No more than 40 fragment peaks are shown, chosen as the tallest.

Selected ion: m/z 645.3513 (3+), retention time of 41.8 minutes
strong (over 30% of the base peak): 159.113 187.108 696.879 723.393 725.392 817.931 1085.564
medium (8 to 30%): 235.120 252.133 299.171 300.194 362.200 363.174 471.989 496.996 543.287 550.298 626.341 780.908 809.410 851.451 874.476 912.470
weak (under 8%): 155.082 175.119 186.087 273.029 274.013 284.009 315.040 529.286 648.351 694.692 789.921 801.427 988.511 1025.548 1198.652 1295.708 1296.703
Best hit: SVIGQGPPLPHQPPPAWR
Confidence in the match: very strong
Elemental formula: C90H136N26O22
Monoisotopic mass: 1933.0323 Da
Explained intensity: 86%
Bond coverage: 13 of 17
Neutral mass: 1933.032 Da
Order not fixed by the main ion series: S1-V2, G4-Q5, P15-W17
Labelled peaks:
mz,ion
155.08,GP internal
159.11,a2+
175.12,y1+
186.09,GQ internal
187.11,b2+
235.12,PH internal
252.13,GPP internal
299.17,IGQ internal
300.19,b3+
362.20,y6++
529.29,y4+
543.29,y9++
626.34,y5+
648.35,y11++
696.88,y12++
723.39,y6+
725.39,y13++
780.91,y14-NH3++
809.41,y15-NH3++
817.93,y15++
851.45,y7+
874.48,y16++
988.51,y8+
1085.56,y9+
1198.65,y10+
1295.71,y11+
1296.70,y11+ iso1

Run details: Species of origin: Homo sapiens. Which fragmentation method? HCD.